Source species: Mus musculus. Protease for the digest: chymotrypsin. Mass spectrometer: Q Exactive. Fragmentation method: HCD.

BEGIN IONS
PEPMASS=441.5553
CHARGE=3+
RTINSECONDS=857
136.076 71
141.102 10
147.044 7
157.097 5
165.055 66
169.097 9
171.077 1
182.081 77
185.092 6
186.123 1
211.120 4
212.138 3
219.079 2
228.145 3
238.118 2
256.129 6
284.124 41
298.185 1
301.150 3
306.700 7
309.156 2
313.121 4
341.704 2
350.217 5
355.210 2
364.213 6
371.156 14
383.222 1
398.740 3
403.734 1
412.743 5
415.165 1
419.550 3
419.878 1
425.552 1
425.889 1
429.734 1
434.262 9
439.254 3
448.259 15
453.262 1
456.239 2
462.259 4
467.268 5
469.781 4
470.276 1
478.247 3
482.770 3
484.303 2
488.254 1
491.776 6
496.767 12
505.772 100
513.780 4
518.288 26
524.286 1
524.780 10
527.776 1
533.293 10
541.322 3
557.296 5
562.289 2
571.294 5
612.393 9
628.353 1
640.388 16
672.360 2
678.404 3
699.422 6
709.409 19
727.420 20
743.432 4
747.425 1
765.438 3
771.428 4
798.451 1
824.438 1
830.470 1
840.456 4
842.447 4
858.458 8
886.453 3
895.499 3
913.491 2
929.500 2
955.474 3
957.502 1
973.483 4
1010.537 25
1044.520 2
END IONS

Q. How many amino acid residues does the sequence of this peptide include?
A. It contains 12 residues.

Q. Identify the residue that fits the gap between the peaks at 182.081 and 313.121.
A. Here the gap is 131.040, a match for methionine (M) with its residue mass of 131.040.

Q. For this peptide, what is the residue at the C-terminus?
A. Y, that is, tyrosine.

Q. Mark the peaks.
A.
- 182.081: y1+ +Y
- 313.121: y2+ +M
- 228.145: b2+ +AR
- 484.303: b4+ +KQ
- 541.322: b5+ +G
- 640.388: b6+ +V
- 727.420: b7+ +S
- 364.213: b7++
- 412.743: b8++ +P
- 895.499: b9+ +A
- 448.259: b9++
- 1010.537: b10+ +D
- 505.772: b10++
- 571.294: b11++ +M
- 211.120: b2-NH3+
- 467.268: b4-NH3+
- 524.286: b5-NH3+
- 709.409: b7-H2O+
- 355.210: b7-H2O++
- 403.734: b8-H2O++
- 439.254: b9-H2O++
- 496.767: b10-H2O++
- 562.289: b11-H2O++
- 612.393: a6+
- 699.422: a7+
- 141.102: int(PA-CO)
- 157.097: int(GV)
- 169.097: int(PA)
- 185.092: int(SP)
- 238.118: int(SPA-H2O)
- 256.129: int(SPA)
- 284.124: int(PAD)
- 371.156: int(SPAD)
- 415.165: int(PADM)
- 136.076: Y immonium

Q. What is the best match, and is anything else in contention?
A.
1. ARKQGVSPADMY, 0.99

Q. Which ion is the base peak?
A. The peak at m/z 505.772 belongs to b10++, i.e. the first 10 residues (ARKQGVSPAD), charge 2+.